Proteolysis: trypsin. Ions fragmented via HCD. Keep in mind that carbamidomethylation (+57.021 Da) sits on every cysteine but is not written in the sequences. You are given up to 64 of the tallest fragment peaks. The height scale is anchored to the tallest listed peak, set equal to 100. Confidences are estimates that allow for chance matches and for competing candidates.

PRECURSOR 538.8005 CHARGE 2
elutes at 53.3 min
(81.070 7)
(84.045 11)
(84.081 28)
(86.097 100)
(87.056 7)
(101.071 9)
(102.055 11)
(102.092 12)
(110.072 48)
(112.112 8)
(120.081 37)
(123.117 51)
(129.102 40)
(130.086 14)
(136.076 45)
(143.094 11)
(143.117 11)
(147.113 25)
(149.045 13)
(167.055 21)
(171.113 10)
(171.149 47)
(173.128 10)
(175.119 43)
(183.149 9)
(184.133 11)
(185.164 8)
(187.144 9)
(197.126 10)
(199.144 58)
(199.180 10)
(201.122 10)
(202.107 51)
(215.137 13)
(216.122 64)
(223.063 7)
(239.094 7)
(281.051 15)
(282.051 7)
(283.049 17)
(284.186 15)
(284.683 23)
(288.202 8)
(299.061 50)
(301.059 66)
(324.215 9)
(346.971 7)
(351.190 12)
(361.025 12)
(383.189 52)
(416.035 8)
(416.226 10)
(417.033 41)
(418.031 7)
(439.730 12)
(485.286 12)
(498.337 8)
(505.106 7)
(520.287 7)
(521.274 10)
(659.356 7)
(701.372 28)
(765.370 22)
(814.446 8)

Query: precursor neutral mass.
Result 1075.586 Da; calc: (m/z − 1.00728) × 2.

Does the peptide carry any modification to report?
Yes, namely oxidation on M5.

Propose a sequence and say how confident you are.
VVLPM[Oxidation]QFAR
Reliability: 0.95

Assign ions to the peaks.
84.045 is imm(Q-NH3), 86.097 is imm(L/I), 101.071 is imm(Q), 120.081 is imm(F), 171.149 is a(2), 175.119 is y(1), 199.144 is b(2), 351.190 is y(6)-CH4SO++, 383.189 is y(6)++, 439.730 is y(7)++, 701.372 is y(6)-CH4SO, 765.370 is y(6)

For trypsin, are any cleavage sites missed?
None.

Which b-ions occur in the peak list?
b2.

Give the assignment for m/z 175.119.
m/z 175.119 is y(1): the last residue (R), charge 1+.